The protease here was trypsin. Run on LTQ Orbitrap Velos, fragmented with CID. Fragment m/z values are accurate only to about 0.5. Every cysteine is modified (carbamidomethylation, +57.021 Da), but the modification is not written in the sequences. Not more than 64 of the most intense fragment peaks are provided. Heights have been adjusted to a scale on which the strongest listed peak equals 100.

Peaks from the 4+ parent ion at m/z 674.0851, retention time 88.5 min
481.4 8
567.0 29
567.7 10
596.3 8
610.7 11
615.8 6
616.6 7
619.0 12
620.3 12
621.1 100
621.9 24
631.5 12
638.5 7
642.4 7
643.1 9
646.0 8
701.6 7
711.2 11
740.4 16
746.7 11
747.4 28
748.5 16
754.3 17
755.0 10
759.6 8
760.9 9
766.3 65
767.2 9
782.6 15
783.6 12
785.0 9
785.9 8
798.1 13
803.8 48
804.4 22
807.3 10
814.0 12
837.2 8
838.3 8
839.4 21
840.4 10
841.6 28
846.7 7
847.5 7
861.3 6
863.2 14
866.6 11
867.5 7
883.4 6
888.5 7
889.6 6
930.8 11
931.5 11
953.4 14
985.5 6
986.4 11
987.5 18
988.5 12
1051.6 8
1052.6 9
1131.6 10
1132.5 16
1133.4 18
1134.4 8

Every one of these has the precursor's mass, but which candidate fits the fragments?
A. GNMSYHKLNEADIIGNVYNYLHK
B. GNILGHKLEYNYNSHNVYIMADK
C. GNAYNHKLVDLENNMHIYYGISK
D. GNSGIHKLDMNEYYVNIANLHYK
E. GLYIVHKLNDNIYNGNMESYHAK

The answer is B.

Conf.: confident
Peaks accounted for:
b11++	620.3
y6	740.4
y19+++	766.3
y13++	785.0
y20+++	803.8
y7	839.4
y7 iso1	840.4
y14++	866.6
y15++	930.8
y8	953.4
y16++	987.5
y17++	1051.6